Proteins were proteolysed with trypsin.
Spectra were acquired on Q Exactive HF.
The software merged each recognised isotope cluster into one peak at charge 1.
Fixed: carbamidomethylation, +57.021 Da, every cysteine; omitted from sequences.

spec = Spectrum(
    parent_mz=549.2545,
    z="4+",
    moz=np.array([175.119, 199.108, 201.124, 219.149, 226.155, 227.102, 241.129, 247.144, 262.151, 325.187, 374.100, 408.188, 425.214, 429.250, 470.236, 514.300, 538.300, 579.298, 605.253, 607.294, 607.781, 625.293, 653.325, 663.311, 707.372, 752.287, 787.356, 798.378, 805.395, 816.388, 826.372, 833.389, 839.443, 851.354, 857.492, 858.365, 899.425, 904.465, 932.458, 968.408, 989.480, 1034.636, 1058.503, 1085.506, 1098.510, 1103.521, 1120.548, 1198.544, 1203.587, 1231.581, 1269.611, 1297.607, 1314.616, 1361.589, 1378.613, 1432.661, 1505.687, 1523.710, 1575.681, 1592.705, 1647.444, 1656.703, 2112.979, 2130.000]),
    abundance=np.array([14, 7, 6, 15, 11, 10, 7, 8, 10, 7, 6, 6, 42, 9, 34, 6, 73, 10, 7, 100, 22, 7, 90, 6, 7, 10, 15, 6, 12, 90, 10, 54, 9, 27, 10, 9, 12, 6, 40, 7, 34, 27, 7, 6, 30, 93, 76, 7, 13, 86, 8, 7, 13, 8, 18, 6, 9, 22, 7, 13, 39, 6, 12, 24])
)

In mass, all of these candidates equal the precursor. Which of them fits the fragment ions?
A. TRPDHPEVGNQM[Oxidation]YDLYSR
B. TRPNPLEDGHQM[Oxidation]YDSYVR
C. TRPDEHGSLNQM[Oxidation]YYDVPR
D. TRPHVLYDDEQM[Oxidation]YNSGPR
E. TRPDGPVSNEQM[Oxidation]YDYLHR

It is A, TRPDHPEVGNQM[Oxidation]YDLYSR.

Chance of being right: 0.99
Marked peaks:
175.119	y1
199.108	internal-PE-CO
227.102	internal-PE
241.129	b2-NH3
262.151	y2
408.188	y3-NH3
425.214	y3
470.236	b4
538.300	y4
579.298	a5
607.294	b5
607.781	b11-NH3²⁺
625.293	internal-PEVGNQ
653.325	y5
798.378	y6-H2O
805.395	a7
816.388	y6
833.389	b7
899.425	y7-CH4SO
904.465	a8
932.458	b8
989.480	b9
1085.506	b10-H2O
1103.521	b10
1198.544	y10-CH4SO
1203.587	a11
1231.581	b11
1314.616	b12-CH4SO
1378.613	b12
1523.710	y13-CH4SO
1592.705	b14-CH4SO
1656.703	b14